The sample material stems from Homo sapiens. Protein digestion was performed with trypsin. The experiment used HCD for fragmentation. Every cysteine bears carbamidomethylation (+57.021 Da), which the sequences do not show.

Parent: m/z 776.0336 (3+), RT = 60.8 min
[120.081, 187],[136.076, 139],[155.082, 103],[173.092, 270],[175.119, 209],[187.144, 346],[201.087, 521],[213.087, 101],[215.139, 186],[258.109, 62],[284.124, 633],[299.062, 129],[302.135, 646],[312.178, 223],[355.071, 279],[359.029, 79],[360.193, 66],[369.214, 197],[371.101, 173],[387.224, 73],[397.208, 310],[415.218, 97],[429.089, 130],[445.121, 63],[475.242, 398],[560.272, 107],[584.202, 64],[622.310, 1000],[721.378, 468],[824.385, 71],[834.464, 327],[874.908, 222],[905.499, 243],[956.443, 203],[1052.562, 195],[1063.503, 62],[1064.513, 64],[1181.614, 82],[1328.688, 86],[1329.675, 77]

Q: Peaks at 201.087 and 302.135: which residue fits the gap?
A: The gap comes to 101.048. The residue that fits is threonine (T), residue mass 101.048.

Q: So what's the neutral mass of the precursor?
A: Subtract 1.00728 from the m/z and multiply the result by 3: 2325.079 Da.

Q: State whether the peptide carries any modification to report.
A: Yes: oxidation on M7.

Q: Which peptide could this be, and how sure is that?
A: AETLYTM(ox)GDFEFALVFYHR
Confidence: 99%

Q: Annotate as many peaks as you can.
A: 175.119 [y1] | 312.178 [y2] | 475.242 [y3] | 622.310 [y4] | 721.378 [y5] | 834.464 [y6] | 905.499 [y7] | 1052.562 [y8] | 1181.614 [y9] | 1328.688 [y10] | 824.385 [y13^2] | 874.908 [y14^2] | 956.443 [y15^2] | 1063.503 [y17^2] | 201.087 [b2] | 302.135 [b3] | 415.218 [b4] | 284.124 [b3-18] | 397.208 [b4-18] | 560.272 [b5-18] | 173.092 [a2] | 387.224 [a4] | 187.144 [internal TL-28] | 215.139 [internal TL] | 120.081 [Imm-F] | 136.076 [Imm-Y]

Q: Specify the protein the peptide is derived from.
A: Outer dynein arm-docking complex subunit 4 (ODAD4, Q96NG3), residues 88 to 106.

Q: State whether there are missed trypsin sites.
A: No missed cleavages.